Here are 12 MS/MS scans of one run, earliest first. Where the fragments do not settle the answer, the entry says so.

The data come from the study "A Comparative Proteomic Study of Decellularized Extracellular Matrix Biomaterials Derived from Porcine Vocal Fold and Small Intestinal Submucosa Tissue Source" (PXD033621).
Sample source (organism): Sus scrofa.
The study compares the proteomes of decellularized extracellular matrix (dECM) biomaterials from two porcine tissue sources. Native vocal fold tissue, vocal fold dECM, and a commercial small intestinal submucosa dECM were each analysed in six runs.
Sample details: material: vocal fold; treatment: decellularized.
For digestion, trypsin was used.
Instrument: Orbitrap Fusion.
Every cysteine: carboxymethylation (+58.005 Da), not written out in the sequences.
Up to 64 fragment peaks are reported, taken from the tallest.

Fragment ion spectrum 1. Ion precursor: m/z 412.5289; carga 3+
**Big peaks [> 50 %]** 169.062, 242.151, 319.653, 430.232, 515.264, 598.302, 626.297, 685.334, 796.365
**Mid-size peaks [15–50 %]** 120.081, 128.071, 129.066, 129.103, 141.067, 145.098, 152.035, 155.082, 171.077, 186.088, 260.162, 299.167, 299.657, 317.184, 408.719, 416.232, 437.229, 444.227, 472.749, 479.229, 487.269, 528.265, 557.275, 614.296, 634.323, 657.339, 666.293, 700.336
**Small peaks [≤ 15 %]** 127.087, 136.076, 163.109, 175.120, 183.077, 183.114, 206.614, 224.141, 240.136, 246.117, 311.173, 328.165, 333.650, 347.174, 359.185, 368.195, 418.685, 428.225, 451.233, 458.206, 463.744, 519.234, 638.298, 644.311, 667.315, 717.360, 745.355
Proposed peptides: {"GQP[+15.9949]GVM[+15.9949]GFP[+15.9949]GP[+15.9949]K": "weak"}
Neutral mass: 1234.565 Da
Ions assigned:
120.081 immonium F
129.103 y1-H2O+
169.062 b2-NH3+
186.088 b2+
242.151 y2-H2O+
260.162 y2+
317.184 y3+
430.232 y4+
634.323 y6+
717.360 y7-CH4SO+

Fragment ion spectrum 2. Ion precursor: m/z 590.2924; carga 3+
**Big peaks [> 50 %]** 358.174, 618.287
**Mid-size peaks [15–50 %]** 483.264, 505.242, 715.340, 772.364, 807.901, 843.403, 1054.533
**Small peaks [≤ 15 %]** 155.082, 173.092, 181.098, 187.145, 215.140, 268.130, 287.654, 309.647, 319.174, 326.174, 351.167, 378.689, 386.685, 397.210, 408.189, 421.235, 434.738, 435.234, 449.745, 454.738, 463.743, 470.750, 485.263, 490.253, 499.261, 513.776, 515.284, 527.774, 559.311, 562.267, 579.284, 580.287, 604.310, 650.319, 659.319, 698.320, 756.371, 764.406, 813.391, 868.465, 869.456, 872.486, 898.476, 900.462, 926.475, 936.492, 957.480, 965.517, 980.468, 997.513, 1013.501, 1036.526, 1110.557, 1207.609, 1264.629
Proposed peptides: unknown
Neutral mass: 1767.855 Da

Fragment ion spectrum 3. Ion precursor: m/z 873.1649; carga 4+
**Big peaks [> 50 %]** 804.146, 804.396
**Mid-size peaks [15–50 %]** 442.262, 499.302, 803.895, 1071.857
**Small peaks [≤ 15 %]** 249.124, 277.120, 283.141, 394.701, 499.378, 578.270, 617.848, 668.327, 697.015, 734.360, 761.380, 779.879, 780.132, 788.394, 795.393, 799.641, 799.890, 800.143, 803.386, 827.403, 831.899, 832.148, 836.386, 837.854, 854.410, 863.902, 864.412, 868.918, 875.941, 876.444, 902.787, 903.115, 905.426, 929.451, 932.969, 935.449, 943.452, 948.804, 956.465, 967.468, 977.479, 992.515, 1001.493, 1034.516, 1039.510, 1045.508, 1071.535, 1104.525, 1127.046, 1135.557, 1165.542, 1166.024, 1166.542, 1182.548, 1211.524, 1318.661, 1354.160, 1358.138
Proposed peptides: {"FEPGQSHAGVVQYSHN[+0.9840]QMQEHVDLRDPNIR": "very weak", "FEPGQSHAGVVQ[+0.9840]YSHNQMQEHVDLRDPNIR": "very weak", "FEPGQSHAGVVQYSHNQMQ[+0.9840]EHVDLRDPNIR": "very weak", "FEPGQSHAGVVQYSHNQ[+0.9840]MQEHVDLRDPNIR": "very weak"}
The peaks do not settle the modification site.
Neutral mass: 3488.630 Da
Ions assigned, taking the likeliest candidate:
249.124 a2+
277.120 b2+
283.141 internal PGQ
442.262 y7++
499.302 y4+
578.270 internal PGQSHA
617.848 y10++
668.327 y16+++
779.879 y27++++
780.132 y27++++ isotope
803.386 y13-NH3++
803.895 b15-H2O++
804.146 y28++++
804.396 y28++++ isotope
827.403 y20+++
836.386 b8-H2O+
868.918 parent-NH3++++
875.941 y14++
876.444 y14++ isotope
903.115 y23+++
948.804 y24+++
1039.510 y27+++
1045.508 y17++
1071.857 y28+++
1127.046 y18++
1182.548 y19-NH3++
1318.661 y22++
1354.160 y23++

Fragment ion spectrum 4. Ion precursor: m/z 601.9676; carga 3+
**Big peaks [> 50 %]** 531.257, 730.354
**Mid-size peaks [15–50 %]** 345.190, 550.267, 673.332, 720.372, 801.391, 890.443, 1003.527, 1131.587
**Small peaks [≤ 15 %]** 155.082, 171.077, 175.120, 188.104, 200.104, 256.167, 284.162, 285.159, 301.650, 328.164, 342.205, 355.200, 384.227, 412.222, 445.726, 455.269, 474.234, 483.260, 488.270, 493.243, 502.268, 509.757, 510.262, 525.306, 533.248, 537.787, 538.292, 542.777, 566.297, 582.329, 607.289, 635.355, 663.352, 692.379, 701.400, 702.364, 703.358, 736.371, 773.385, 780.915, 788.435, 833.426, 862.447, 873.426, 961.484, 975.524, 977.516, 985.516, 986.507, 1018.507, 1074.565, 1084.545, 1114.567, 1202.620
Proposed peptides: {"GPP[+15.9949]GPQGLP[+15.9949]GLAGAAGEP[+15.9949]GR": "moderate"}
Neutral mass: 1802.881 Da
Ions assigned:
155.082 b2+
171.077 internal P[+15.9949]G
175.120 y1+
200.104 internal AGA
284.162 internal GLP[+15.9949]
301.650 y6++
328.164 y3-NH3+
345.190 y3+
355.200 internal P[+15.9949]GLA
412.222 internal QGLP[+15.9949]
474.234 y4+
483.260 internal P[+15.9949]GLAGA
493.243 internal PP[+15.9949]GPQ
531.257 y5+
542.777 y12++
550.267 b6+
566.297 internal P[+15.9949]GPQGL
607.289 b7+
673.332 y7+
692.379 a8+
702.364 b8-H2O+
720.372 b8+
730.354 y8+
801.391 y9+
833.426 b9+
862.447 a10+
890.443 b10+
985.516 b11-H2O+
986.507 b11-NH3+
1003.527 b11+
1074.565 b12+
1084.545 y12+
1114.567 b13-NH3+
1131.587 b13+
1202.620 b14+

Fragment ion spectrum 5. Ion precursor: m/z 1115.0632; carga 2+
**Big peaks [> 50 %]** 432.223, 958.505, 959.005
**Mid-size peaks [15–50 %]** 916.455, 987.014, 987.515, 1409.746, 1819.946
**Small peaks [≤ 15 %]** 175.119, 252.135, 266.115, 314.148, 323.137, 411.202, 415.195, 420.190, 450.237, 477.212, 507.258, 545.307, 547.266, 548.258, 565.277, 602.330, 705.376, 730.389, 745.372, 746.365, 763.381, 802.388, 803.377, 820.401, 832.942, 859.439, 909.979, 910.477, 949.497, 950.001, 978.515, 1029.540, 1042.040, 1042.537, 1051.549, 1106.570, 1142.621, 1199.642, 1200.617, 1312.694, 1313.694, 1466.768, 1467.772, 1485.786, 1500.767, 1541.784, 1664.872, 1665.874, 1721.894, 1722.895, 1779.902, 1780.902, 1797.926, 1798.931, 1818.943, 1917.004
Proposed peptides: {"GAQGPPGPTGPP[+15.9949]GLIGEQGIP[+15.9949]GSR": "moderate"}
Neutral mass: 2228.112 Da
Ions assigned:
175.119 y1+
252.135 internal GPP
314.148 b4+
411.202 b5+
415.195 y4-NH3+
432.223 y4+
450.237 internal PPGPT
507.258 internal PPGPTG
545.307 y5+
547.266 b7-H2O+
565.277 b7+
602.330 y6+
705.376 y14++
730.389 y7+
745.372 b9-H2O+
763.381 b9+
802.388 b10-H2O+
803.377 b10-NH3+
820.401 b10+
832.942 y17++
859.439 y8+
909.979 y19++
910.477 y19++ isotope
916.455 y9+
949.497 y20-H2O++
950.001 y20-H2O++ isotope
958.505 y20++
959.005 y20++ isotope
987.014 y21++
987.515 y21++ isotope
1029.540 y10+
1042.040 y22-H2O++
1042.537 y22-NH3++
1106.570 parent-NH3++
1142.621 y11+
1199.642 y12+
1200.617 b14+
1312.694 y13+
1313.694 b15+
1409.746 y14+
1466.768 y15+
1467.772 y15+ isotope
1664.872 y17+
1665.874 y17+ isotope
1721.894 y18+
1722.895 y18+ isotope
1779.902 b20-H2O+
1780.902 b20-NH3+
1797.926 b20+
1798.931 b20+ isotope
1818.943 y19+
1819.946 y19+ isotope

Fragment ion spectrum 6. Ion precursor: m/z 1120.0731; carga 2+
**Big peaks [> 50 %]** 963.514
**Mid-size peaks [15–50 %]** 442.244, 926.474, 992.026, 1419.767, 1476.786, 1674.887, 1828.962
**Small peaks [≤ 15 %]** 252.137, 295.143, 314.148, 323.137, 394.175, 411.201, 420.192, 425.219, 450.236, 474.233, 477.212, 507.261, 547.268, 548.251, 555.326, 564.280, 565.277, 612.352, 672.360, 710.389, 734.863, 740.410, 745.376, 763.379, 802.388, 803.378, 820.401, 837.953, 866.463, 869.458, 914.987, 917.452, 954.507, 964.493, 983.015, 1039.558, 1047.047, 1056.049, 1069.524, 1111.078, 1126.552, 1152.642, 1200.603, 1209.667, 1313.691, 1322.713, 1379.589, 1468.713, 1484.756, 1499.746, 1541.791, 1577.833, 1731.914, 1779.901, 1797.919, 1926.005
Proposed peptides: {"GAQGPPGPTGPP[+15.9949]GLIGEQGIP[+15.9949]GPR": "moderate"}
Neutral mass: 2238.132 Da
Ions assigned:
252.137 internal GPP
314.148 b4+
394.175 b5-NH3+
411.201 b5+
425.219 y4-NH3+
442.244 y4+
450.236 internal PPGPT
507.261 internal PPGPTG
547.268 b7-H2O+
548.251 b7-NH3+
555.326 y5+
565.277 b7+
612.352 y6+
710.389 y14++
740.410 y7+
763.379 b9+
802.388 b10-H2O+
803.378 b10-NH3+
820.401 b10+
837.953 y17++
866.463 y18++
869.458 y8+
914.987 y19++
917.452 b11+
926.474 y9+
954.507 y20-H2O++
963.514 y20++
983.015 y21-H2O++
992.026 y21++
1039.558 y10+
1047.047 y22-H2O++
1056.049 y22++
1069.524 b13-H2O+
1111.078 parent-H2O++
1152.642 y11+
1200.603 b14+
1209.667 y12+
1313.691 b15+
1322.713 y13+
1419.767 y14+
1476.786 y15+
1499.746 b17+
1577.833 y16+
1674.887 y17+
1731.914 y18+
1779.901 b20-H2O+
1797.919 b20+
1828.962 y19+
1926.005 y20+

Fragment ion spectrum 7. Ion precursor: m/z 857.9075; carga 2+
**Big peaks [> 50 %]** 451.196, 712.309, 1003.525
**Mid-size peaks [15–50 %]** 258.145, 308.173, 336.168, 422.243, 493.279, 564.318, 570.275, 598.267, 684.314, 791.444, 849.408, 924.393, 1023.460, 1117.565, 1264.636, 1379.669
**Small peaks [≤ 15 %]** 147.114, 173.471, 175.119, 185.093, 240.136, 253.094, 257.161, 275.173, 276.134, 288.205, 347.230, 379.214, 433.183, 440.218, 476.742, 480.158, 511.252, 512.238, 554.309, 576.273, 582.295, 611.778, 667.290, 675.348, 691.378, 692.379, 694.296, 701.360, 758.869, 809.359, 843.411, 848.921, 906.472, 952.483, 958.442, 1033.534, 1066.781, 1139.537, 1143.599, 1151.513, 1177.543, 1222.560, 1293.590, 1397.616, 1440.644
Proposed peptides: {"[+27.9949]-LGHDFNPDVQAAFQK": "strong"}
Modifications: formylation on the N-terminus; Neutral mass: 1713.800 Da
Ions assigned:
147.114 y1+
253.094 internal HD
257.161 y2-H2O+
258.145 y2-NH3+
275.173 y2+
276.134 internal FQ
308.173 a3+
336.168 b3+
422.243 y3+
433.183 b4-H2O+
440.218 internal PDVQ
451.196 b4+
493.279 y4+
511.252 internal PDVQA
512.238 b9++
564.318 y5+
582.295 internal PDVQAA
598.267 b5+
611.778 b11++
675.348 y6-NH3+
684.314 a6+
692.379 y6+
694.296 b6-H2O+
712.309 b6+
758.869 y13++
791.444 y7+
809.359 b7+
848.921 parent-H2O++
849.408 parent-NH3++
906.472 y8+
924.393 b8+
1003.525 y9+
1023.460 b9+
1117.565 y10+
1151.513 b10+
1222.560 b11+
1264.636 y11+
1293.590 b12+
1379.669 y12+
1440.644 b13+

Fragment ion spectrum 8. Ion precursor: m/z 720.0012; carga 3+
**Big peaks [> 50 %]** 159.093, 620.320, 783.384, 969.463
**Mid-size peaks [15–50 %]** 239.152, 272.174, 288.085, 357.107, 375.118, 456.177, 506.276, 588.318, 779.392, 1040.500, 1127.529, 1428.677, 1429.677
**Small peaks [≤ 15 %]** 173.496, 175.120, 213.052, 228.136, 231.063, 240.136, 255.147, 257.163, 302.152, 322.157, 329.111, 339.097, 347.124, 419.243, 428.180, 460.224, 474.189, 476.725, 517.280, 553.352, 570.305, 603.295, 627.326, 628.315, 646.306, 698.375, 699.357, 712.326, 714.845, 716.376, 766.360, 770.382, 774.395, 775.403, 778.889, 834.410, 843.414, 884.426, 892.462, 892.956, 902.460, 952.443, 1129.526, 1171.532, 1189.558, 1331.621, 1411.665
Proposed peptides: {"[+27.9949]-SDGSVQKPGFSAWYNSFPR": "strong"}
Modifications: formylation on the N-terminus; Neutral mass: 2156.982 Da
Ions assigned:
159.093 immonium W
175.120 y1+
213.052 b2-H2O+
228.136 internal VQ
231.063 b2+
255.147 y2-NH3+
257.163 internal QK
272.174 y2+
288.085 b3+
302.152 y5-NH3++
347.124 a4+
357.107 b4-H2O+
375.118 b4+
419.243 y3+
456.177 b5-H2O+
460.224 internal PGFSA
474.189 b5+
476.725 y7-NH3++
506.276 y4+
603.295 y5-NH3+
620.320 y5+
646.306 internal PGFSAW
712.326 b7-H2O+
714.845 y12++
766.360 y6-NH3+
770.382 y13-NH3++
778.889 y13++
779.392 y13++ isotope
783.384 y6+
834.410 y14-NH3++
892.462 y15++
892.956 y15++ isotope
952.443 y7-NH3+
969.463 y7+
1040.500 y8+
1127.529 y9+
1189.558 b12+
1331.621 y11+
1411.665 y12-NH3+
1428.677 y12+
1429.677 y12+ isotope

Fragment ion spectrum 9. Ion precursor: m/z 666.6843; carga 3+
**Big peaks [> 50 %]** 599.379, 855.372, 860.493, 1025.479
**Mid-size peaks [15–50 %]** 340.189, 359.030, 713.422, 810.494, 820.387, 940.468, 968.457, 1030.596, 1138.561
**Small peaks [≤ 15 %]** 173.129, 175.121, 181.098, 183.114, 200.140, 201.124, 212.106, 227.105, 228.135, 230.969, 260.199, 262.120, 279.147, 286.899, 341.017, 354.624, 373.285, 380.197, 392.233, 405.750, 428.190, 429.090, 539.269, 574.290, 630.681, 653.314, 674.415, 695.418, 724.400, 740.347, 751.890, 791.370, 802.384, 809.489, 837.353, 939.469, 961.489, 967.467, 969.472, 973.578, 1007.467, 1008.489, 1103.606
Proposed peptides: {"[+27.9949]-IHLM[+15.9949]NSDIGLFNPELLK": "moderate"}
Neutral mass: 1997.031 Da
Ions assigned:
212.106 internal NP
227.105 internal PE
260.199 y2+
262.120 internal FN
279.147 b2+
340.189 internal PEL
373.285 y3+
392.233 b3+
428.190 b7++
539.269 b4+
599.379 y5+
653.314 b5+
695.418 y6-H2O+
713.422 y6+
740.347 b6+
791.370 b7-CH4SO+
837.353 b7-H2O+
855.372 b7+
860.493 y7+
940.468 a8+
968.457 b8+
973.578 y8+
1007.467 b9-H2O+
1025.479 b9+
1030.596 y9+
1138.561 b10+

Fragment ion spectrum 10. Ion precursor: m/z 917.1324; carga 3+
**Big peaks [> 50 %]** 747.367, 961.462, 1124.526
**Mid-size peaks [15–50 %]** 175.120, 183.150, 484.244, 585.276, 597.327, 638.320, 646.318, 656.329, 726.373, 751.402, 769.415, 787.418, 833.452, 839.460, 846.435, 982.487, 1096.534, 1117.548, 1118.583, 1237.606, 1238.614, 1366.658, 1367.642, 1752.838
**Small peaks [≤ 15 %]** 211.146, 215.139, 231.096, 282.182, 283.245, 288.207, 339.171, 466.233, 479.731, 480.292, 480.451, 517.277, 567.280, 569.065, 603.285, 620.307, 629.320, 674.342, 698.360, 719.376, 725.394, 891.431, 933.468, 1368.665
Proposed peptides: {"GTETTLALPIASDLELYDVTENS[+27.9949]LR": "strong"}
Modifications: formylation on S23; Neutral mass: 2748.375 Da
Ions assigned:
175.120 y1+
183.150 internal LP-CO
211.146 internal LP
215.139 internal TL
282.182 internal ALP
288.207 y2+
484.244 internal PIASD
517.277 y4+
597.327 internal PIASDL
646.318 y5+
656.329 b7-H2O+
674.342 b7+
747.367 y6+
769.415 b8-H2O+
787.418 b8+
846.435 y7+
933.468 y16++
961.462 y8+
1124.526 y9+
1237.606 y10+
1238.614 y10+ isotope
1366.658 y11+
1752.838 y15+

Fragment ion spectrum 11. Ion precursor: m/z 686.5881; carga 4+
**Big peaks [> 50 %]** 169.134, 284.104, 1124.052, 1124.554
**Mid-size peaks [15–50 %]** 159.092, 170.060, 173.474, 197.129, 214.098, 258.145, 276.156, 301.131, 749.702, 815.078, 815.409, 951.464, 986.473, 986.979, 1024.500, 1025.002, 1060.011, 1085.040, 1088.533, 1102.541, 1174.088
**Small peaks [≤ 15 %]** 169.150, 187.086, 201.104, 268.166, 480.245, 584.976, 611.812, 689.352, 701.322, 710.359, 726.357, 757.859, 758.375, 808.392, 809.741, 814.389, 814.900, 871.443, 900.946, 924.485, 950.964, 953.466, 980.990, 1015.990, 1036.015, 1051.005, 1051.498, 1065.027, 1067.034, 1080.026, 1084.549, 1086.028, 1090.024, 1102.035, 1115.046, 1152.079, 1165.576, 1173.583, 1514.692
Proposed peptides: {"WNPVAGASGYLILYAPLTEGLAGDEK + a calcium ion in place of two protons (+37.947 Da) (site open)": "weak"}
Neutral mass: 2742.323 Da
Ions assigned:
159.092 immonium W
187.086 y3-H2O++
258.145 y2-H2O+
268.166 internal PVA
276.156 y2+
284.104 b2-NH3+
301.131 b2+
689.352 y7+
701.322 y13++
757.859 y14++
814.389 y15++
980.990 y18++
1015.990 y19-NH3++
1024.500 y19++
1025.002 y19++ isotope
1051.005 y20-H2O++
1051.498 y20-NH3++
1060.011 y20++
1080.026 y21-NH3++
1088.533 y21++
1115.046 y22-H2O++
1124.052 y22++
1124.554 y22++ isotope
1173.583 y23++
1174.088 y23++ isotope
1514.692 y14+

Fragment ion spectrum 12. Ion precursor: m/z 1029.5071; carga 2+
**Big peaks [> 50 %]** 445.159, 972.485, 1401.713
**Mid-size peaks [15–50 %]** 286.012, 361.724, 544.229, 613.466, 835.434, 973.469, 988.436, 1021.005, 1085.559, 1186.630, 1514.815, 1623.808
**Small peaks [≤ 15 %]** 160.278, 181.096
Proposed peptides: {"DAEEVISQTIHT[+27.9949]IADM[+15.9949]IK": "very weak"}
Neutral mass: 2057.000 Da
Ions assigned:
445.159 b4+
544.229 b5+
835.434 y7+
972.485 y8+
973.469 b9+
1021.005 parent-NH3++
1085.559 y9+
1186.630 y10+
1401.713 y12+
1514.815 y13+